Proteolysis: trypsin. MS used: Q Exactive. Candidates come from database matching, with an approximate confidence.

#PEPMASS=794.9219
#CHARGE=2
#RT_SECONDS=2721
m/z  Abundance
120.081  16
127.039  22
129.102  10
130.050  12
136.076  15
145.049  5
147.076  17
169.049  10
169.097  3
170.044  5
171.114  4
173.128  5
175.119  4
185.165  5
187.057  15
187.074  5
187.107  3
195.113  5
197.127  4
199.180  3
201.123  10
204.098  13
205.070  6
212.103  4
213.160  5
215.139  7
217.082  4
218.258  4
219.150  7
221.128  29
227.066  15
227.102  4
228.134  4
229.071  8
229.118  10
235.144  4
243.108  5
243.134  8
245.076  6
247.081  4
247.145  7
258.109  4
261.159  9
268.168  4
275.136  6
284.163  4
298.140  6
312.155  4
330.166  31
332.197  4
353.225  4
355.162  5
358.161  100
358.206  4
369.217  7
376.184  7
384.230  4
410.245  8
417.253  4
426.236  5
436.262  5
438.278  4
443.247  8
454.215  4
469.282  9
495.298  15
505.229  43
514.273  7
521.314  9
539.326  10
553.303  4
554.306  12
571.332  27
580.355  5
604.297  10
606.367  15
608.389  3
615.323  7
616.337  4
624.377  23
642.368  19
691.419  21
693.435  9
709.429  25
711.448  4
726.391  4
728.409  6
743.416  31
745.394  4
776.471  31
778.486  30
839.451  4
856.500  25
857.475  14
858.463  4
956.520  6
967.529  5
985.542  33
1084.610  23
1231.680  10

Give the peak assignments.
571.332 y5
642.368 y6 +A
743.416 y7 +T
856.500 y8 +L
985.542 y9 +E
1084.610 y10 +V
1231.680 y11 +F
616.337 y11(2+)
130.050 b1 +[Acetyl]-S
245.076 b2 +D
358.161 b3 +L
505.229 b4 +F
604.297 b5 +V
129.102 y1-H2O
554.306 y5-NH3
726.391 y7-NH3
967.529 y9-H2O
227.066 b2-H2O
217.082 a2
330.166 a3
376.184 DLF internal
443.247 VELT internal
120.081 imm F

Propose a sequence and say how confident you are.
  [Acetyl]-SDLFVELTAPNGRK	0.99

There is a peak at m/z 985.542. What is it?
Ion: y9. m/z: 985.542. Corresponds to the last 9 residues (ELTAPNGRK), charge 1+.